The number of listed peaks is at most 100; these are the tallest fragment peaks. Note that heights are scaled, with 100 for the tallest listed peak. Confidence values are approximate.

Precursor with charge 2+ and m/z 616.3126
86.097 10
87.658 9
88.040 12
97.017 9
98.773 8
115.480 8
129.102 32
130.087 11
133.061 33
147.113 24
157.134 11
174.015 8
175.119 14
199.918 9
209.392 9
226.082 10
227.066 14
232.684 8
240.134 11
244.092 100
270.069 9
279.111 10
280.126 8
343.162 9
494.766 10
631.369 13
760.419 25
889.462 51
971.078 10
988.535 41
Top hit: DQVEEEKGGLK (very strong)
Modifications: none
Chemical formula: C51H86N14O21
Theoretical neutral mass: 1230.6092 Da
Precursor mass error: +1.2 ppm
Intensity explained: 67%
Observed mass: 1230.611 Da
Order not fixed by the main ion series: D1-Q2, E6-L10
Fragment matches:
mz,ion
147.113,y1
631.369,y6
760.419,y7
889.462,y8
988.535,y9
494.766,y9++
244.092,b2
343.162,b3
129.102,y1-H2O
130.087,y1-NH3
226.082,b2-H2O
227.066,b2-NH3
88.040,a1
86.097,immonium L/I

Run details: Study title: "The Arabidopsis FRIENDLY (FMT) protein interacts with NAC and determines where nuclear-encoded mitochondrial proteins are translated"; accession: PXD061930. Species sampled: Arabidopsis thaliana. Conditions of this sample: material: seedlings; time: 8 days growth, 6 h biotin labelling; medium: liquid medium; extract: streptavidin-purified biotinylated proteins, on-bead trypsin digest. The protein sample was treated with trypsin for digestion. Acquisition instrument: Q Exactive Plus.